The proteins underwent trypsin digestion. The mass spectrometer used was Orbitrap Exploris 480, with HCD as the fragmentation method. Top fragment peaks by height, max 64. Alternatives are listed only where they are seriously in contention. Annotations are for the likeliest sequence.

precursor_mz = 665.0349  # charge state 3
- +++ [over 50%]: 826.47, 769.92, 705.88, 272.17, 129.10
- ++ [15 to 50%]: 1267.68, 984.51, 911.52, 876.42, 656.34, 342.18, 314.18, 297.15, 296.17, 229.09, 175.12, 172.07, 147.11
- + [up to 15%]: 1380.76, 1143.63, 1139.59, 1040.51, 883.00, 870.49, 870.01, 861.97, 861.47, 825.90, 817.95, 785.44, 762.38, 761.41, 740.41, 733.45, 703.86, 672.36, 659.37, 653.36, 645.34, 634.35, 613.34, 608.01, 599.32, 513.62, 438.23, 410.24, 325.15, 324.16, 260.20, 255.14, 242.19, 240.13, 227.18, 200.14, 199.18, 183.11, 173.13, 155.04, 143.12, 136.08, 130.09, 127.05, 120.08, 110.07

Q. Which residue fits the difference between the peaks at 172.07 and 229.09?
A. The two peaks differ by 57.02; this matches glycine (G), residue mass 57.02.

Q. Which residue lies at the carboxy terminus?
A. Arginine, written R.

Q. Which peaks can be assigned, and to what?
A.
* 175.12 = y1
* 272.17 = y2
* 645.34 = y5
* 984.51 = y8
* 599.32 = y10^2+
* 656.34 = y11^2+
* 705.88 = y12^2+
* 769.92 = y13^2+
* 826.47 = y14^2+
* 883.00 = y15^2+
* 911.52 = y16^2+
* 608.01 = y16^3+
* 172.07 = b2
* 229.09 = b3
* 342.18 = b4
* 740.41 = b14^2+
* 861.47 = b16^2+
* 255.14 = y2-NH3
* 761.41 = y13-NH3^2+
* 817.95 = y14-NH3^2+
* 155.04 = b2-NH3
* 324.16 = b4-H2O
* 325.15 = b4-NH3
* 438.23 = b5-NH3
* 314.18 = a4
* 659.37 = p-NH3^3+
* 199.18 = int(LI-CO)
* 227.18 = int(LI)
* 242.19 = int(IK)
* 861.97 = b16^2+ isotope

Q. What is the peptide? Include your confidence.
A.
1. GNGLIKVNGRPLEMIEPR, high, 99%